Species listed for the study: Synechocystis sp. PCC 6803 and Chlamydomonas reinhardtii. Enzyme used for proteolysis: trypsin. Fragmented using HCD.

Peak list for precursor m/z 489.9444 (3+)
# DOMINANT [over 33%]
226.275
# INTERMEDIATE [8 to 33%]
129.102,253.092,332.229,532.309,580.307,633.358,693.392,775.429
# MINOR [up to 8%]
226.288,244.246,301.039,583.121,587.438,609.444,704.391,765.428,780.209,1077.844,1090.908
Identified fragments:
332.229: y3 +GKK
532.309: y5 +AE
633.358: y6 +T
704.391: y7 +A
775.429: y8 +A
580.307: b5
693.392: b6 +L
129.102: y1-H2O
Candidate: TLHDLLAATAEGKK
Match probability: 90%
Modifications: none | Elemental formula: C64H110N18O21 | Precursor mass error: +1.4 ppm | Explained intensity: 32% | Backbone bonds with an ion: 6 of 13 | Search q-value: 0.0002 | Organism: Chlamydomonas reinhardtii | Observed mass: 1466.811 Da | Order not shown by the fragments: T1-L5, A10-E11, G12-K14